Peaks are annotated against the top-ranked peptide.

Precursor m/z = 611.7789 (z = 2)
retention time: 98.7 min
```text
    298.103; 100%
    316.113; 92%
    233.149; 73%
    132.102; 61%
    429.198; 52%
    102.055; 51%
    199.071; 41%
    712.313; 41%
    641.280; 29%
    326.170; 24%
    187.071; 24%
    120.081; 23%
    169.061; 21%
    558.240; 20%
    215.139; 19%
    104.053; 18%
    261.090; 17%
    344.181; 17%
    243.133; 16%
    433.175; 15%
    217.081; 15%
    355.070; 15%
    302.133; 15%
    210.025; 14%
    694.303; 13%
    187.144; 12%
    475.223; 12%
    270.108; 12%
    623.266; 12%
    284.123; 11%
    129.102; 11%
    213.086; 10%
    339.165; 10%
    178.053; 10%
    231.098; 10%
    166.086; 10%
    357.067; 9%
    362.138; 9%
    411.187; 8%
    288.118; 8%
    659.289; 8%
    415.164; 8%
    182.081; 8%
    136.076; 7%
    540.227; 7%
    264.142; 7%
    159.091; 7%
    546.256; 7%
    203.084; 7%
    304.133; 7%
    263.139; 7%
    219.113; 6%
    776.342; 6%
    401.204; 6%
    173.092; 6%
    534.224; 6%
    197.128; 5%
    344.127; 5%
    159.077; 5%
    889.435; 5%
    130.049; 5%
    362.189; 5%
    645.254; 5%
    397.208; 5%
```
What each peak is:
mz,ion
102.055,imm. E
104.053,imm. M
132.102,y1
159.077,a2
169.061,b2-H2O
173.092,int TA
187.071,b2
199.071,int SE-H2O
203.084,int AM
213.086,int ET-H2O
215.139,y2-H2O
217.081,int SE
231.098,int ET
233.149,y2
243.133,int EL
261.090,int ME
284.123,int ETA-H2O
288.118,a3
298.103,b3-H2O
302.133,int ETA
304.133,int TAM
316.113,b3
344.127,int MET-H2O
344.181,y3-H2O
362.138,int MET
362.189,y3
401.204,a4
411.187,b4-H2O
429.198,b4
433.175,int ETAM
475.223,y4-H2O
540.227,b5-H2O
546.256,y5-H2O
558.240,b5
641.280,b6-H2O
659.289,b6
712.313,b7-H2O
776.342,y7-H2O
889.435,y8-H2O
Candidate sequences:
- (ac)-GSELETAMETL	almost certain
Modified residues: acetylation on the N-terminus
Calculated monoisotopic mass: 1221.5435 Da
Share of listed intensity explained: 78%
Protein: Protein S100-A1 (S100A1, P23297)

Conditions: The sample comes from Homo sapiens. Experimental condition: material: prefrontal cortex, sarkosyl-insoluble filament extract; clinical group: FTLD-TDP type C; extract: sarkosyl-insoluble, chymotrypsin digest; fraction: 1. Cleaved with chymotrypsin. Fragment spectra were generated by HCD and measured on Q Exactive Plus.